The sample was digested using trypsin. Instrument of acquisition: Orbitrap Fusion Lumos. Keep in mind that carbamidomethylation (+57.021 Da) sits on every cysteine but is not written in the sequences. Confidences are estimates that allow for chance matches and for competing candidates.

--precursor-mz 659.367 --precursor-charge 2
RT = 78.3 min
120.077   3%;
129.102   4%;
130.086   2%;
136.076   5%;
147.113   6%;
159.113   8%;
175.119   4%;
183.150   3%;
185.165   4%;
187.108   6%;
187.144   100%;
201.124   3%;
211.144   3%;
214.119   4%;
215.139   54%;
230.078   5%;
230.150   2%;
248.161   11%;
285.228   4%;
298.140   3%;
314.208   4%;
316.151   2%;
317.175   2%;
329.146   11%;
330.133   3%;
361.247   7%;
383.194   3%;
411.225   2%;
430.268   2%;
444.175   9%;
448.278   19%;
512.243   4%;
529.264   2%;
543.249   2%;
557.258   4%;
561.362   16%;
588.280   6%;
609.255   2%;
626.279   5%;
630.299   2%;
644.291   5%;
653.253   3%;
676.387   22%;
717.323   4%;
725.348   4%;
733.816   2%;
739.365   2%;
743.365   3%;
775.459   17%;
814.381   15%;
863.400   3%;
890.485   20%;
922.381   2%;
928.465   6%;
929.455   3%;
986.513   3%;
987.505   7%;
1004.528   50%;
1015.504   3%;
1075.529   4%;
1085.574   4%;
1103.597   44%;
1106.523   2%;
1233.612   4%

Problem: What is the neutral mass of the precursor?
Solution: 1316.719 Da, the result of (m/z minus 1.00728) times 2.

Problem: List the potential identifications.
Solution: TLVNDVDLSLTK
Estimated probability: 0.99

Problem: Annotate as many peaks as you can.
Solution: {"y1-H2O": 129.102, "y1-NH3": 130.086, "y1": 147.113, "a2": 187.144, "internal-LS": 201.124, "internal-VN": 214.119, "b2": 215.139, "internal-ND": 230.078, "y2-H2O": 230.150, "y2": 248.161, "internal-DLS-H2O": 298.140, "b3": 314.208, "internal-DLS": 316.151, "internal-VND": 329.146, "internal-DVD": 330.133, "y3": 361.247, "b4-NH3": 411.225, "y4-H2O": 430.268, "internal-NDVD": 444.175, "y4": 448.278, "y5": 561.362, "y6": 676.387, "b7-H2O": 739.365, "y7": 775.459, "y8": 890.485, "y9-H2O": 986.513, "y9-NH3": 987.505, "y9": 1004.528, "y10": 1103.597}

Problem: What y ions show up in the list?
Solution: y1, y2, y3, y4, y5, y6, y7, y8, y9 and y10.